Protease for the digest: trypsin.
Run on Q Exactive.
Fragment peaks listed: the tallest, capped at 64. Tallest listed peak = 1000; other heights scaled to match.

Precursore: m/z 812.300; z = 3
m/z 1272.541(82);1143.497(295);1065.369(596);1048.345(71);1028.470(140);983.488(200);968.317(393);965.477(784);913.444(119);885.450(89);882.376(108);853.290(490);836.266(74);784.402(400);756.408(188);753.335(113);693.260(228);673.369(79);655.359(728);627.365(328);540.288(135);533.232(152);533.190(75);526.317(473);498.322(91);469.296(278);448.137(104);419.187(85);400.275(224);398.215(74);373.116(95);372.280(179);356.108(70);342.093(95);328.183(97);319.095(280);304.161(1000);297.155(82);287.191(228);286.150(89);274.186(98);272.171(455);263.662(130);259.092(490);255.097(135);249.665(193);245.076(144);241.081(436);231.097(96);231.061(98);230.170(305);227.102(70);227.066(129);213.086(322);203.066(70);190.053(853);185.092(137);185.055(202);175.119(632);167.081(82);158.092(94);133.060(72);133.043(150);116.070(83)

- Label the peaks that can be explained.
  175.119 is y1 | 304.161 is y2 | 419.187 is y3 | 533.232 is y4 | 693.260 is y5 | 853.290 is y6 | 968.317 is y7 | 1065.369 is y8 | 533.190 is y8++ | 287.191 is b1 | 400.275 is b2 | 753.335 is b5 | 882.376 is b6 | 158.092 is y1-NH3 | 286.150 is y2-H2O | 836.266 is y6-NH3 | 1048.345 is y8-NH3 | 469.296 is b3-H3PO4 | 526.317 is b4-H3PO4 | 655.359 is b5-H3PO4 | 784.402 is b6-H3PO4 | 913.444 is b7-H3PO4 | 1028.470 is b8-H3PO4 | 1143.497 is b9-H3PO4 | 1272.541 is b10-H3PO4 | 372.280 is a2 | 185.092 is internal PD-CO | 203.066 is internal DD-CO | 213.086 is internal PD | 227.066 is internal ED-H2O | 227.102 is internal EP | 231.061 is internal DD | 231.097 is internal EE-CO | 241.081 is internal EE-H2O | 245.076 is internal ED | 259.092 is internal EE | 373.116 is internal PDC(cam) | 133.043 is imm C(cam) | 230.170 is cleaved tag

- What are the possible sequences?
  * (tmt)-GLS(ph)GEEEDDEPDC(cam)C(cam)NDER 99%

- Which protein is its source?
  Putative ATP-dependent RNA helicase DHX57 (DHX57, Q6P158), residues 130 to 147.